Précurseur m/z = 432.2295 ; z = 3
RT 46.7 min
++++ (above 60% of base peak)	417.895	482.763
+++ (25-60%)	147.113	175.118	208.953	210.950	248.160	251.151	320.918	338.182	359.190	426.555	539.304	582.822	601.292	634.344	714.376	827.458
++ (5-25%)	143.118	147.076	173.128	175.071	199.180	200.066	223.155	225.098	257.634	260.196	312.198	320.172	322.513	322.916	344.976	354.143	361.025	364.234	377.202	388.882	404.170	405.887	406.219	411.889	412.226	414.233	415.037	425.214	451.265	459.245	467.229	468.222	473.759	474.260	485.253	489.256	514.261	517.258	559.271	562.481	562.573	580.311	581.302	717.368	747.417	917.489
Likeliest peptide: (carb)-SSLHLLSHETK
Match probability: 99%
Mods: carbamylation on the N-terminus | Molecular formula: C55H91N17O19 | From protein: Centrosomal protein 43 (CEP43, O95684) | Position in protein: 215-225 | Neutral mass: 1293.667 Da | Order taken from the database: none
Fragment annotation: y1 = 147.113, b2-H2O = 200.066, LH-CO internal = 223.155, SH internal = 225.098, y2 = 248.160, LH internal = 251.151, y4++ = 257.634, SLH-H2O internal = 320.172, SLH internal = 338.182, y3-H2O = 359.190, LHL internal = 364.234, y3 = 377.202, y10+++ = 388.882, y7++ = 414.233, precursor-NH3+++ = 426.555, SLHL internal = 451.265, b4 = 468.222, y8-H2O++ = 473.759, y8-H2O++ isotope = 474.260, y8++ = 482.763, y4 = 514.261, y9++ = 539.304, b5 = 581.302, y10++ = 582.822, y5 = 601.292, y6 = 714.376, y7 = 827.458

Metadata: Species: Homo sapiens. The enzyme used for digestion was trypsin. MS/MS fragmentation: HCD.